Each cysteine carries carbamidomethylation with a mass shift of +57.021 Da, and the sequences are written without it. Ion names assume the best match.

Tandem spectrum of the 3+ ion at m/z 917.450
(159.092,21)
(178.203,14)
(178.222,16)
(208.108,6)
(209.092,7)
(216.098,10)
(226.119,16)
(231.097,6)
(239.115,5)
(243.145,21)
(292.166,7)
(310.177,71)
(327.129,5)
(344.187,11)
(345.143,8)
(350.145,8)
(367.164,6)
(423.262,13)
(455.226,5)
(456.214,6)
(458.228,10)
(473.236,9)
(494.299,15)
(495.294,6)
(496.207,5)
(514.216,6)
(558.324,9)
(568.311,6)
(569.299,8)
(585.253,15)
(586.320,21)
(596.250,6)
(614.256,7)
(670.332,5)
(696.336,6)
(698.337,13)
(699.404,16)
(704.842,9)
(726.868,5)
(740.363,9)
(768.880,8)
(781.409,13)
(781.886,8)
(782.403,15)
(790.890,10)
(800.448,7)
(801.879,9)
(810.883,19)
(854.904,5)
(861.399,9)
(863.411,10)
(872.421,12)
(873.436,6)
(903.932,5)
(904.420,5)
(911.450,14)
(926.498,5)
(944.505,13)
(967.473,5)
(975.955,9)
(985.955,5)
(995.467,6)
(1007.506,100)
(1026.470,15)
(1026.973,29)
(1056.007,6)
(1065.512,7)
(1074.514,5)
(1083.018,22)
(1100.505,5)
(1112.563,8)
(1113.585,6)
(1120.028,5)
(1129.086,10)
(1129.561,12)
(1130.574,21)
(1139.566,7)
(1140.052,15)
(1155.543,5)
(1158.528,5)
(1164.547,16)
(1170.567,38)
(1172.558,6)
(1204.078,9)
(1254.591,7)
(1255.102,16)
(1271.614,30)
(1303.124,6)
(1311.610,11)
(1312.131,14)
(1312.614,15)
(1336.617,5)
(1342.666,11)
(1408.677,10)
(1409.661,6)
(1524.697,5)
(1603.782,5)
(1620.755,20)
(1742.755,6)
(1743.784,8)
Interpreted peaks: y2 at 310.177, y3 at 423.262, y4 at 494.299, y7 at 781.409, y9 at 1007.506, y10 at 1170.567, y11 at 1271.614, y12 at 1408.677, y12^2+ at 704.842, y14 at 1620.755, y14^2+ at 810.883, y17^2+ at 975.955, y18^2+ at 1026.470, y19^2+ at 1083.018, y20^2+ at 1139.566, y21^2+ at 1204.078, y22^2+ at 1254.591, y23^2+ at 1311.610, b2 at 243.145, b4 at 473.236, b5 at 586.320, b6 at 699.404, b7 at 800.448, b9 at 944.505, b10 at 1130.574, b12 at 1342.666, b13^2+ at 740.363, b14^2+ at 790.890, b15^2+ at 872.421, b21^2+ at 1164.547, y2-H2O at 292.166, y12-NH3^2+ at 696.336, y14-H2O^2+ at 801.879, b2-NH3 at 226.119, b4-H2O at 455.226, b4-NH3 at 456.214, b5-H2O at 568.311, b5-NH3 at 569.299, b9-H2O at 926.498, b10-H2O at 1112.563, b14-H2O^2+ at 781.886, b15-H2O^2+ at 863.411, b20-H2O^2+ at 1120.028, b21-H2O^2+ at 1155.543, a5 at 558.324, parent-H2O^3+ at 911.450, internal-NT at 216.098, internal-TE at 231.097, internal-HT at 239.115, internal-NTE-H2O at 327.129, internal-NTE at 345.143, internal-PDH at 350.145, internal-NTEI at 458.228, internal-PEGTE at 514.216, internal-PEGTEA at 585.253, internal-PDHTY at 614.256, imm. W at 159.092, y18^2+ M+1 at 1026.973, y22^2+ M+1 at 1255.102
Putative peptide: KNTEILTGSWPDHTYPEGTEAIYK
Confidence: 99%
Other candidates: none
Elemental formula: C124H184N30O41
Share of listed intensity explained: 73%

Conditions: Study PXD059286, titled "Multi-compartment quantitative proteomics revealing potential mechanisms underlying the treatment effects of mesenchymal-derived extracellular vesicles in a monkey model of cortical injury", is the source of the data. This sample is of Macaca mulatta origin. Sample conditions: material: depleted plasma; health: cortical injury of primary motor cortex; time: 14 days after injury (before second infusion). Protease used: trypsin. The peptide ions were fragmented by HCD; the mass spectrometer was Orbitrap Fusion Lumos.